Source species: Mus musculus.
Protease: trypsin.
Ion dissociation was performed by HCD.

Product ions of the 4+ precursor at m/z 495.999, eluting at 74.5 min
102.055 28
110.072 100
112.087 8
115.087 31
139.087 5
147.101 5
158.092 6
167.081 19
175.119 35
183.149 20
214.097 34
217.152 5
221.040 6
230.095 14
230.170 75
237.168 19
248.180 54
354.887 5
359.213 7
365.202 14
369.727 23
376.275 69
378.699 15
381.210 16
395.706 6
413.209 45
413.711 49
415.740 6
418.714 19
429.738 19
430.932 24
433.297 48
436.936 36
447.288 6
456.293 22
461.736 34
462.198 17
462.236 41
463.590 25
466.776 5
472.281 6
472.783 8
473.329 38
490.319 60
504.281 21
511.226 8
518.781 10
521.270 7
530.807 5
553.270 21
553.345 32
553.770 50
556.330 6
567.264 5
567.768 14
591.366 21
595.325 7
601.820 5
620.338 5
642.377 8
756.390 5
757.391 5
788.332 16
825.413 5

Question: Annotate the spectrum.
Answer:
102.055: imm E
110.072: imm H
217.152: y2++
230.170: whole tag
359.213: b1
376.275: y1
378.699: b4++
413.209: b5-H3PO4++
433.297: y2
461.736: b6-H3PO4++
462.198: b5++
490.319: y3
567.264: b7++
591.366: y4
756.390: b4
825.413: b5-H3PO4

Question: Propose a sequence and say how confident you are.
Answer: (tmt)-EM(ox)LHS(ph)PLPC(cam)TGGK(tmt) 99%

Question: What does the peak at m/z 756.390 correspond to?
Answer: It is b4 at m/z 756.390: the first 4 residues (EMLH), charge 1+.

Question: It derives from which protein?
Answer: NAD(+) hydrolase SARM1 (Sarm1, Q6PDS3), residues 544 to 556.